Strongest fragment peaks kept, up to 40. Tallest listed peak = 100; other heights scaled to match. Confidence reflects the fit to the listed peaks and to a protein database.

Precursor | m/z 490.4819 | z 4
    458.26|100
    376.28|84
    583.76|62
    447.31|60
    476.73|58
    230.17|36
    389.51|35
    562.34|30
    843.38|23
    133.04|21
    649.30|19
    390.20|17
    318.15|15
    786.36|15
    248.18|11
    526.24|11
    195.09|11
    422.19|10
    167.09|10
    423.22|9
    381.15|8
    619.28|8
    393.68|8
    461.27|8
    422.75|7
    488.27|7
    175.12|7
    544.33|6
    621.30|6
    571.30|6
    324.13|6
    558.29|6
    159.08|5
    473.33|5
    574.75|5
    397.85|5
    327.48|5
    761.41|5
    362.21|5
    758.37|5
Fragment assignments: y1 +K(tmt) at 376.28; y2 +A at 447.31; y3 +D at 562.34; b1 +(tmt)-C(cam) at 390.20; b3 +VC(cam) at 649.30; b4 +H at 786.36; b4++ at 393.68; b5 +G at 843.38; b5++ at 422.19; b6+++ +H at 327.48; b7++ +A at 526.24; b8++ +D at 583.76; b8+++ at 389.51; b9++ +A at 619.28; y3-H2O at 544.33; b8-H2O++ at 574.75; a1 at 362.21; a2 at 461.27; a3 at 621.30; internal HG-CO at 167.09; internal HG at 195.09; internal HAD at 324.13; internal GHAD at 381.15; imm C(cam) at 133.04; tag ion at 230.17
Candidate peptides:
1. (tmt)-C(cam)VC(cam)HGHADAC(cam)DAK(tmt) (confidence 0.99)
Formula: C73[13C]8H129N23[15N]2O25S3 | Mass error: +1.1 ppm | Intensity explained: 67% | Bond coverage: 11 of 12 | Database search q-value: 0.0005 | Precursor neutral mass: 1957.898 Da

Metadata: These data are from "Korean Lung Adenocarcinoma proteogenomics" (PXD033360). The sample was sourced from Homo sapiens. Cleavage enzyme: trypsin. Measured on Q Exactive (HCD).